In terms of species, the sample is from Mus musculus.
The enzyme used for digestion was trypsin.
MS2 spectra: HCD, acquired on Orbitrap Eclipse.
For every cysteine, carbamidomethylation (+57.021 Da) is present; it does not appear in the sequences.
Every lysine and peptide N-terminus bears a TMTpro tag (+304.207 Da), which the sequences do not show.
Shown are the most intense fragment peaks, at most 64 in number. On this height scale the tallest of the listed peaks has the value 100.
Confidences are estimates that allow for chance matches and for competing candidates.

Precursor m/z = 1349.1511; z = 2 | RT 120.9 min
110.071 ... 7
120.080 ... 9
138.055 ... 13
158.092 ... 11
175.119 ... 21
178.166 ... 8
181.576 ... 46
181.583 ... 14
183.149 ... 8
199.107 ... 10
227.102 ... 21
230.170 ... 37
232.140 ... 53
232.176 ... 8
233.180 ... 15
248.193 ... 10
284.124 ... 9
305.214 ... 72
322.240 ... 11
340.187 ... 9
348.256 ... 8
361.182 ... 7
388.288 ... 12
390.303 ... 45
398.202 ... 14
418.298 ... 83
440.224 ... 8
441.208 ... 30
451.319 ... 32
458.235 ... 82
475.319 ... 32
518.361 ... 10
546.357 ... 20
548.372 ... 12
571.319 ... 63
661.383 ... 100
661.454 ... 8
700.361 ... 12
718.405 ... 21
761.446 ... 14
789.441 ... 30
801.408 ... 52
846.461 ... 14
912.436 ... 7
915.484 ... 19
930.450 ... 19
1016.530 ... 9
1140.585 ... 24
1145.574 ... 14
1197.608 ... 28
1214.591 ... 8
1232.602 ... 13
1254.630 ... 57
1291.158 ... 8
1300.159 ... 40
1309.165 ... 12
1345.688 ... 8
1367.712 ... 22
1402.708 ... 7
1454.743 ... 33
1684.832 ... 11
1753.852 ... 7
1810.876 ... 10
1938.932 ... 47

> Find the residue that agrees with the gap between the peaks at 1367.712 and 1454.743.
A difference of 87.031 is observed; it matches serine (S), residue mass 87.032.

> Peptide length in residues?
Its length is 24 residues.

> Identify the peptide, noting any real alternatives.
LGADGAGS[Phospho]TESLGGPLETELPEGR - 95%

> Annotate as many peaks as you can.
175.119 y1; 232.140 y2; 361.182 y3; 458.235 y4; 571.319 y5; 700.361 y6; 801.408 y7; 930.450 y8; 1140.585 y10; 1197.608 y11; 1254.630 y12; 1367.712 y13; 1454.743 y14; 1684.832 y16; 418.298 b1; 475.319 b2; 546.357 b3; 661.383 b4; 718.405 b5; 789.441 b6; 846.461 b7; 158.092 y1-17; 440.224 y4-18; 441.208 y4-17; 912.436 y8-18; 1753.852 y17-98; 1810.876 y18-98; 1938.932 y20-98; 915.484 b8-98; 1016.530 b9-98; 1145.574 b10-98; 1232.602 b11-98; 1345.688 b12-98; 1402.708 b13-98; 390.303 a1; 518.361 a3; 761.446 a6; 1300.159 parent-98^2; 199.107 int. PE-28; 227.102 int. PE; 284.124 int. PEG; 340.187 int. PLE; 305.214 whole tag

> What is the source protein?
Coiled-coil domain-containing protein 88B (Ccdc88b, Q4QRL3), residues 1343 to 1366.